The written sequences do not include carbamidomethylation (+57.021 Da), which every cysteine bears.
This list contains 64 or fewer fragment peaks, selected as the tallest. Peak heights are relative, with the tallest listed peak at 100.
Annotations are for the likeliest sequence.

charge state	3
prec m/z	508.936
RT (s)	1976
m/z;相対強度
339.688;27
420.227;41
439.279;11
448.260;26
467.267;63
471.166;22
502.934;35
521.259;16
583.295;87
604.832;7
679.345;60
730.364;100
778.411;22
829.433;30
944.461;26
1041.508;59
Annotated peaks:
420.227 y3
583.295 y4
730.364 y5
829.433 y6
944.461 y7
1041.508 y8
521.259 y8^2+
467.267 b5-NH3
679.345 b7-NH3
339.688 b7-H2O^2+
778.411 b8-NH3
502.934 precursor-H2O^3+
Putative peptide: QAGKVPDVFYCLK (prob. 99%)
Modifications: only the fixed ones | Chemical formula: C70H109N17O19S | Calculated monoisotopic mass: 1523.7806 Da | Observed mass: 1523.786 Da

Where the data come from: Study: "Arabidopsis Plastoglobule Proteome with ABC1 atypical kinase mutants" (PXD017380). The sample material stems from Arabidopsis thaliana. Sample conditions: strain: Col-0; time: 2.5 weeks growth; medium: soil, 16 hour photoperiod. Proteolysis was carried out with trypsin. These spectra were measured on Q Exactive.